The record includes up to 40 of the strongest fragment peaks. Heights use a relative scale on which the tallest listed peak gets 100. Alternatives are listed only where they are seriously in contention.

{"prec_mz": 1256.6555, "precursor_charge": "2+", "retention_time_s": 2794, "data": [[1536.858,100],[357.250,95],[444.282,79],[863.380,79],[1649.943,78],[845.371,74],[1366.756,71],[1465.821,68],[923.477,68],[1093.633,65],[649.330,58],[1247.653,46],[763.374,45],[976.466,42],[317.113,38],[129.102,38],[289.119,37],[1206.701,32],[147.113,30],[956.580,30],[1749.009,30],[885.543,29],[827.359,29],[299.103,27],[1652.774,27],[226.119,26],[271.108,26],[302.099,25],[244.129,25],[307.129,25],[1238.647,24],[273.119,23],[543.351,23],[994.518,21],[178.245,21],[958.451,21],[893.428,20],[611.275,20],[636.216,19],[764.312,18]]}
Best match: [Acetyl]-EYGEDKVIAVC[Carbamidomethyl]IHASALAVSPLK
Match confidence: 0.80
Competing matches: -
Identified fragments: y1-H2O at 129.102 | y1 at 147.113 | int DK at 244.129 | int GED at 302.099 | a2 at 307.129 | b2-H2O at 317.113 | y3 at 357.250 | y4 at 444.282 | y5 at 543.351 | b5 at 636.216 | b6 at 764.312 | b7-H2O at 845.371 | b7 at 863.380 | y9 at 885.543 | b16²⁺ at 893.428 | y10 at 956.580 | b8-H2O at 958.451 | b8 at 976.466 | y11 at 1093.633 | p-H2O²⁺ at 1247.653 | y13 at 1366.756 | y14 at 1465.821 | y15 at 1536.858 | y16 at 1649.943 | y17 at 1749.009

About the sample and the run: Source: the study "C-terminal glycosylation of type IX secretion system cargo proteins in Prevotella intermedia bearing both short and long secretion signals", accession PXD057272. Sample from Prevotella intermedia ATCC 25611 = DSM 20706. Recorded for this sample: strain: ATCC 25611; medium: brain-heart infusion and tryptic soy broth with hemin, vitamin K and cysteine; time: 24 h growth. Peptides were produced with trypsin as the protease. MS instrument: Orbitrap Fusion Lumos.